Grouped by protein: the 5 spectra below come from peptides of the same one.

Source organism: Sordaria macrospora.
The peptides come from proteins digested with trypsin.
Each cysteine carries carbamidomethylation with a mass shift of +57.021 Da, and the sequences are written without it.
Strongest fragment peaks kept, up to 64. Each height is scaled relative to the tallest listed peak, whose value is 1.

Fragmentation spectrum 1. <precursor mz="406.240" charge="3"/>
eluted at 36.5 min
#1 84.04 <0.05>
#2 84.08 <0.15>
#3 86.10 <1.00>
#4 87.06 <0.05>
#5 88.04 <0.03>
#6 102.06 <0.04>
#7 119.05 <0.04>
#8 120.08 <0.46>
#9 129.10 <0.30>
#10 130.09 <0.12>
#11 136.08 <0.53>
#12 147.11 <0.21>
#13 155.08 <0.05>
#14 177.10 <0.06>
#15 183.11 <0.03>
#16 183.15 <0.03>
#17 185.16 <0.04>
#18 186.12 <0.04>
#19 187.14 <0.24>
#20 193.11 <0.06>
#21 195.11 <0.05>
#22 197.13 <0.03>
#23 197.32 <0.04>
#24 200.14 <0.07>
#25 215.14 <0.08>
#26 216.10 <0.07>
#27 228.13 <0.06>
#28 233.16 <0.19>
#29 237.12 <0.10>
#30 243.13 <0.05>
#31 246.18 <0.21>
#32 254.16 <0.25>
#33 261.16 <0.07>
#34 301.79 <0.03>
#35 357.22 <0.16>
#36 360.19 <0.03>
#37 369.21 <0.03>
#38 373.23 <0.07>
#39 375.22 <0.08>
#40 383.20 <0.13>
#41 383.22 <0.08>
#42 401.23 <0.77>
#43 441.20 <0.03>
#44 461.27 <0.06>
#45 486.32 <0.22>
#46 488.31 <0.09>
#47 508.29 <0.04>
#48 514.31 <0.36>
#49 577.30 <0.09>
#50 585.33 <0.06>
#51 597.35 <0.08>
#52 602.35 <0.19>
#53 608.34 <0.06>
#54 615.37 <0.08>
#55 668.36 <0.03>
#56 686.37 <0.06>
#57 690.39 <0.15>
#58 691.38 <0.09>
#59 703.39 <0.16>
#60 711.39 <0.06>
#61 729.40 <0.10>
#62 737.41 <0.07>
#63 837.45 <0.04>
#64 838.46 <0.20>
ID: RPFLTNIEVK
How sure: near certain
Peak identities: 86.10 imm. L/I, 401.23 b3, 120.08 imm. F, 514.31 b4, 129.10 y1-H2O, 254.16 b2, 187.14 LT-CO internal, 486.32 a4, 246.18 y2, 147.11 y1, 602.35 y5, 233.16 FL-CO internal, 357.22 y3-H2O, 703.39 y6, 84.08 imm. K-NH3, 130.09 y1-NH3, 729.40 b6, 488.31 y4, 375.22 y3, 215.14 LT internal, 383.22 b3-H2O, 597.35 b5-H2O, 615.37 b5, 216.10 TN internal, 200.14 NI-CO internal, 373.23 a3, 261.16 FL internal, 686.37 y6-NH3, 711.39 b6-H2O, 228.13 NI internal, 585.33 y5-NH3, 87.06 imm. N, 243.13 IE internal, 84.04 imm. E-H2O, 102.06 imm. E, 197.13 LT-H2O internal

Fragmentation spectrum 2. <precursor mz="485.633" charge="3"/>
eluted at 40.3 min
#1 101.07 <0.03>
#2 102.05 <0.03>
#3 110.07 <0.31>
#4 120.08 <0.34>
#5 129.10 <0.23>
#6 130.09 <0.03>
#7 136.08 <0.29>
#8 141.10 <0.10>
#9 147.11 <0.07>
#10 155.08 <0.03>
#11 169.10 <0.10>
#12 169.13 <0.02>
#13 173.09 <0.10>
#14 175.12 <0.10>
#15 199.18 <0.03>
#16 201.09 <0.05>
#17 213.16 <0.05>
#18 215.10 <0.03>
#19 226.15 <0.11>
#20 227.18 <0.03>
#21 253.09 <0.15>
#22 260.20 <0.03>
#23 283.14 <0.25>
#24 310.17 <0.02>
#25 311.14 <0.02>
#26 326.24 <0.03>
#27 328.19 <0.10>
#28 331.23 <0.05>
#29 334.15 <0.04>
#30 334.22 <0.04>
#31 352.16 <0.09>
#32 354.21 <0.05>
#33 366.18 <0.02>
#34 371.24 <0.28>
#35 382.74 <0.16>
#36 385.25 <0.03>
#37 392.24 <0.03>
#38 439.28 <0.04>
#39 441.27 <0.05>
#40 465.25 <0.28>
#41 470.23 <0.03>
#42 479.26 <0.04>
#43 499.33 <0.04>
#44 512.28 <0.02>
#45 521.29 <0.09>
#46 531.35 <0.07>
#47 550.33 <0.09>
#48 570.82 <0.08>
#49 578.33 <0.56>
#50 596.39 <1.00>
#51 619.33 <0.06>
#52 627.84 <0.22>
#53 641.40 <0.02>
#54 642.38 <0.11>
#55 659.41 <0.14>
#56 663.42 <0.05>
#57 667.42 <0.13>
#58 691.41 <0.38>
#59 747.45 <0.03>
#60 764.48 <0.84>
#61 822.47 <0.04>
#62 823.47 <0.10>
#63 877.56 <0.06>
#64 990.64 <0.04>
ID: HDVLLLPAPKPVR
How sure: near certain
Peak identities: 596.39 y5, 764.48 y7, 578.33 b5, 691.41 b6, 110.07 imm. H, 465.25 b4, 371.24 y3, 382.74 y7^2, 253.09 b2, 667.42 y6, 226.15 PK internal, 175.12 y1, 328.19 DVL internal, 141.10 PA-CO internal, 169.10 PA internal, 352.16 b3, 550.33 a5, 877.56 y8, 441.27 DVLL internal, 213.16 VL internal, 354.21 y3-NH3, 663.42 a6, 334.15 b3-H2O, 499.33 y4, 439.28 y8^2, 990.64 y9, 334.22 y6^2, 747.45 y7-NH3, 326.24 VLL internal, 215.10 DV internal, 199.18 LL-CO internal, 227.18 LL internal

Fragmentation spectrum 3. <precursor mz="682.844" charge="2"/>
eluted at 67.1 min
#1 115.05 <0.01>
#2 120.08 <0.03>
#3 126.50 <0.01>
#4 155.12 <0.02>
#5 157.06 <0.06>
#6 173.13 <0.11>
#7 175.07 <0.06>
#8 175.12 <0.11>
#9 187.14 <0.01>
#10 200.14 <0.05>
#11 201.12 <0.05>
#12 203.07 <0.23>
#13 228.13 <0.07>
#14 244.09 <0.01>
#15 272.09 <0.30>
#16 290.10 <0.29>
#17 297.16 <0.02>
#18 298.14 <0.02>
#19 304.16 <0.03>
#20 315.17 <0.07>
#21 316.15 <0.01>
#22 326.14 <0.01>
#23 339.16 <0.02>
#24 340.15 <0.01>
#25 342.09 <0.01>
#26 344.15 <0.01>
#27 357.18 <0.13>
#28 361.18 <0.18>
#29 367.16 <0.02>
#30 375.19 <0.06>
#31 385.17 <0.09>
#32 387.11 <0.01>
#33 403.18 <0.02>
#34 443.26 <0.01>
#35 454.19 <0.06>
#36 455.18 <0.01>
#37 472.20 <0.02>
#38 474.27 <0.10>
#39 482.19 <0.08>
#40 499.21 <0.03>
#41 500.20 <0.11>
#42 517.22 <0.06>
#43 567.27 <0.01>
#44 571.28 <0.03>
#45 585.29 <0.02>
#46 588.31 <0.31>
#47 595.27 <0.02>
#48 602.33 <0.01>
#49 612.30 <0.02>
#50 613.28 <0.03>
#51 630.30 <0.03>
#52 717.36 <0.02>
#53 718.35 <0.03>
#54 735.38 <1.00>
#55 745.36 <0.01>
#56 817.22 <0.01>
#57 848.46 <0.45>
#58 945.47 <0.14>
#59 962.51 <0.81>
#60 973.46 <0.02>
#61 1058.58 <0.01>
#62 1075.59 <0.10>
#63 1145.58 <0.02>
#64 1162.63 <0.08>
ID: SDSLNLFNLGER
How sure: near certain
Peak identities: 735.38 y6, 962.51 y8, 848.46 y7, 588.31 y5, 272.09 b3-H2O, 290.10 b3, 203.07 b2, 361.18 y3, 945.47 y8-NH3, 173.13 SL-CO internal, 175.12 y1, 500.20 b5-NH3, 474.27 y4, 1075.59 y9, 385.17 b4-H2O, 1162.63 y10, 228.13 LN internal, 315.17 SLN internal, 175.07 a2, 517.22 b5, 200.14 LN-CO internal, 201.12 SL internal, 630.30 b6, 718.35 y6-NH3, 613.28 b6-NH3, 571.28 y5-NH3, 120.08 imm. F, 499.21 b5-H2O, 304.16 y2, 298.14 DSL-H2O internal, 612.30 b6-H2O, 297.16 SLN-H2O internal, 403.18 b4, 1145.58 y10-NH3, 717.36 y6-H2O, 344.15 y3-NH3, 316.15 DSL internal

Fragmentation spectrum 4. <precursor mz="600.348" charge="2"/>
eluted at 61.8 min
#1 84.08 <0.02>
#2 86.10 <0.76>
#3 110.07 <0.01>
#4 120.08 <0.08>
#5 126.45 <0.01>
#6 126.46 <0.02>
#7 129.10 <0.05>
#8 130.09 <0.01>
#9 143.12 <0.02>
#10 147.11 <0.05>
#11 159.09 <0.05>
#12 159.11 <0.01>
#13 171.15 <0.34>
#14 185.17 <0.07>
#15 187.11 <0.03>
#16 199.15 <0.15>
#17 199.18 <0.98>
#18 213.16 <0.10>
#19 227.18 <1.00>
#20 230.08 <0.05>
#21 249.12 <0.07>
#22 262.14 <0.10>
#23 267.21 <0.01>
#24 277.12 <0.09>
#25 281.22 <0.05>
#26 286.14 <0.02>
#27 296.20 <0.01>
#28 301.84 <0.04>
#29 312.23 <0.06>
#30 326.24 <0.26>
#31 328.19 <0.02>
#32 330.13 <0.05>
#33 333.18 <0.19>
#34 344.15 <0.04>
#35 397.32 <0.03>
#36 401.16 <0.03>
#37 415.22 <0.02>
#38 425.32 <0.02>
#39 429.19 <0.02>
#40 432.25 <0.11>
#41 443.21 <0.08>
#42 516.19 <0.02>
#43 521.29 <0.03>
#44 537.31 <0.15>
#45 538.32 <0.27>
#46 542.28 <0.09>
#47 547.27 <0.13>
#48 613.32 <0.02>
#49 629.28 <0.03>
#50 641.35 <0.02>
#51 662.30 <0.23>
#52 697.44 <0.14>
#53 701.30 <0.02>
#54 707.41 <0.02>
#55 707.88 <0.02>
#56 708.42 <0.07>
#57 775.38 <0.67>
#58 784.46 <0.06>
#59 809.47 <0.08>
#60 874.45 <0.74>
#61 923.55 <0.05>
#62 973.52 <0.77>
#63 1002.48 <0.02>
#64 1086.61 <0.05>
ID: LLVVLDDVADK
How sure: near certain
Peak identities: 227.18 b2, 199.18 a2, 973.52 y9, 86.10 imm. L/I, 874.45 y8, 775.38 y7, 326.24 b3, 662.30 y6, 333.18 y3, 547.27 y5, 432.25 y4, 262.14 y2, 213.16 LV internal, 443.21 VLDD internal, 185.17 LV-CO internal, 312.23 LVV internal, 330.13 DDV internal, 1086.61 y10, 147.11 y1, 129.10 y1-H2O, 344.15 LDD internal, 401.16 DDVA internal, 397.32 a4, 328.19 VLD internal, 415.22 y4-NH3, 84.08 imm. K-NH3, 425.32 b4, 286.14 DVA internal, 130.09 y1-NH3

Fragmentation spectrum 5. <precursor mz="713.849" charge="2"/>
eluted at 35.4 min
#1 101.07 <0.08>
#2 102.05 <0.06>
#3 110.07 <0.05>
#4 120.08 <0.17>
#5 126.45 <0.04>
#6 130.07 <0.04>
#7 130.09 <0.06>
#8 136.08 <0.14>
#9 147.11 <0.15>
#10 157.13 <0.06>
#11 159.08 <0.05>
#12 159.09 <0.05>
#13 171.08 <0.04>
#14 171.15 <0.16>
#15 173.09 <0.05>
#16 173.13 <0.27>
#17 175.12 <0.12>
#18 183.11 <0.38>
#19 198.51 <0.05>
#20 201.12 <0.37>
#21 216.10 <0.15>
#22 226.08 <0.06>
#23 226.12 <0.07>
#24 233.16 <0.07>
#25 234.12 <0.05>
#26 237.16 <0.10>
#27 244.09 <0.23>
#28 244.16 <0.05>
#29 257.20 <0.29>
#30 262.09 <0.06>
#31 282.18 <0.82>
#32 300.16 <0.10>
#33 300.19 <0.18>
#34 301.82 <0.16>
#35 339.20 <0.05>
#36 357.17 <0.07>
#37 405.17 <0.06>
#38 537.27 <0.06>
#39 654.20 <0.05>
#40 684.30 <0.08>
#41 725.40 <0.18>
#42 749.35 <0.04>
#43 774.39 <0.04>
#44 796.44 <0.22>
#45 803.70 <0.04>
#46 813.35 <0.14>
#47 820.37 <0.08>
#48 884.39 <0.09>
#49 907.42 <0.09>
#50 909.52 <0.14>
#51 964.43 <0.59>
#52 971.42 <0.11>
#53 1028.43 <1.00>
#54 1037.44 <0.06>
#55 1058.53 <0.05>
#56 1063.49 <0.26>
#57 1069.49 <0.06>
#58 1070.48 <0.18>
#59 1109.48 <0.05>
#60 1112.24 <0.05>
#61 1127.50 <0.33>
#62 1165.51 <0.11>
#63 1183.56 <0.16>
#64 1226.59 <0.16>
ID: VTVVGSAEM[+15.9949]FQDK
How sure: near certain
Peak identities: 1028.43 y9, 282.18 b3-H2O, 964.43 y9-CH4SO, 183.11 b2-H2O, 201.12 b2, 1127.50 y10, 173.13 a2, 244.09 QD internal, 300.19 b3, 120.08 imm. F, 1226.59 y11, 216.10 GSA internal, 147.11 y1, 813.35 y6, 971.42 y8, 884.39 y7, 907.42 y8-CH4SO, 101.07 imm. Q, 684.30 y5, 537.27 y4, 102.05 imm. E, 130.09 y1-NH3, 1109.48 y10-H2O, 159.08 SA internal

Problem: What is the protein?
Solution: Dolichyl-diphosphooligosaccharide--protein glycosyltransferase subunit WBP1 (SMACR_01348, A0A8S8ZQY6).

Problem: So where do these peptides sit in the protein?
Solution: LLVVLDDVADK (26-36), SDSLNLFNLGER (60-71), HDVLLLPAPKPVR (153-165), VTVVGSAEMFQDK (243-255), RPFLTNIEVK (394-403).

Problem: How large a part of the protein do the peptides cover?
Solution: Coverage = 59/465 residues = 13%.